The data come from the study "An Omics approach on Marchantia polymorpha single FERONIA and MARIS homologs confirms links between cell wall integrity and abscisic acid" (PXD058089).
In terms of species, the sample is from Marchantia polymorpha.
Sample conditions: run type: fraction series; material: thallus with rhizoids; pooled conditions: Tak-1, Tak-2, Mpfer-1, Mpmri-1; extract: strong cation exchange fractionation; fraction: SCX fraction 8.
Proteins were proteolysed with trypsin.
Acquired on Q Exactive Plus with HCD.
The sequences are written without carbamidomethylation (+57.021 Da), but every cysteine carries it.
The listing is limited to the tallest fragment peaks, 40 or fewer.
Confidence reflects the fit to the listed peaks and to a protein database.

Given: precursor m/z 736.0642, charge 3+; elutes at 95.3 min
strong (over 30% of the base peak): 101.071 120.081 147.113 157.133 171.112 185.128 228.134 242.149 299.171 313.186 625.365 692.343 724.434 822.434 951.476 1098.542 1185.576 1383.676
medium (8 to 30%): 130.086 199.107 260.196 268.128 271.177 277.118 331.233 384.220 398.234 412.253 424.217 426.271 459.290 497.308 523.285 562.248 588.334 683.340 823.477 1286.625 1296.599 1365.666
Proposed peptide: ALQLAGAVVPTSFESFEQAIK (prob. 99%)
Molecular formula: C101H160N24O31; Calculated mass: 2205.1681 Da; Precursor mass error: +1.2 ppm; Bonds covered: 17 of 20; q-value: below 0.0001
Peak assignments:
101.071  imm Q
120.081  imm F
130.086  y1-NH3
147.113  y1
157.133  a2
171.112  internal AV
185.128  b2
199.107  internal PT
228.134  internal GAV
242.149  internal LQ
260.196  y2
277.118  internal FE
299.171  internal AGAV
313.186  b3
331.233  y3
426.271  b4
459.290  y4
497.308  b5
562.248  internal PTSFE
588.334  y5
625.365  b7
683.340  y12-H2O²⁺
692.343  y12²⁺
724.434  b8
822.434  y7
951.476  y8
1098.542  y9
1185.576  y10
1286.625  y11
1365.666  y12-H2O
1383.676  y12